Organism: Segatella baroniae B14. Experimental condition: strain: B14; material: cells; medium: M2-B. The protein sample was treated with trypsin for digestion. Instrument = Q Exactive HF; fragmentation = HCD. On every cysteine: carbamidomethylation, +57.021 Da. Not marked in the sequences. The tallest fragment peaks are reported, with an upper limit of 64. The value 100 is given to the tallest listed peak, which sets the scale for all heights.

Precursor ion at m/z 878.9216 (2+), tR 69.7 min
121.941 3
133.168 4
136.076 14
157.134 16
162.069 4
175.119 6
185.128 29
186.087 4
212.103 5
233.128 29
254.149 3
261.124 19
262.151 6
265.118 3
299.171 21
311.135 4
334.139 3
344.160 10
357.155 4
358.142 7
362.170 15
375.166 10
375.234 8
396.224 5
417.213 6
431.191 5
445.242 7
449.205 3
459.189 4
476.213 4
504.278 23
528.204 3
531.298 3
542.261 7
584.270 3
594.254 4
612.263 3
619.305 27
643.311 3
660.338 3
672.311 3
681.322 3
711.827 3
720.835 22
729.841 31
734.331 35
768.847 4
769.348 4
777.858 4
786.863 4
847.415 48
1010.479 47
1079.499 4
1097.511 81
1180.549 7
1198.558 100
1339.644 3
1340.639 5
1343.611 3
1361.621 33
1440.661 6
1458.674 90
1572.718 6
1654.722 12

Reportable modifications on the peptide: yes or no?
Nope.

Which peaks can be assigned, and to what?
1198.558 = y10, 1458.674 = y12, 1097.511 = y9, 847.415 = y7, 1010.479 = y8, 734.331 = y6, 1361.621 = y11, 729.841 = y12^2, 233.128 = int. PY-28, 185.128 = b2, 619.305 = y5, 504.278 = y4, 720.835 = y12-18^2, 299.171 = b3, 261.124 = int. PY, 157.134 = a2, 362.170 = int. PYT, 136.076 = imm. Y, 344.160 = int. PYT-18, 375.166 = int. NPY, 375.234 = y3, 542.261 = b5-17, 1180.549 = y10-18, 175.119 = y1, 1572.718 = y13, 262.151 = y2, 1440.661 = y12-18, 212.103 = int. NP, 396.224 = b4, 777.858 = y13-18^2, 476.213 = int. NPYT, 786.863 = y13^2, 186.087 = int. AN, 1079.499 = y9-18, 449.205 = int. PYTS, 660.338 = b6, 672.311 = y11-18^2, 265.118 = int. YT, 612.263 = int. PYTSY, 643.311 = b6-17, 1343.611 = y11-18

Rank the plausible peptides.
LANPYTSYLDDELSR [99%]

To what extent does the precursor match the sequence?
Against the calculated m/z of 878.9230, the error is -1.6 ppm.

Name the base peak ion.
The peak at m/z 1198.558 is the ion y10, which here means the last 10 residues (TSYLDDELSR), charge 1+.

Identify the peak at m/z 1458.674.
The signal at m/z 1458.674 corresponds to y12, namely the last 12 residues (PYTSYLDDELSR), charge 1+.

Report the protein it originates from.
Outer membrane protein beta-barrel domain-containing protein (PBR_1803, D8DUQ2), residues 469 to 483.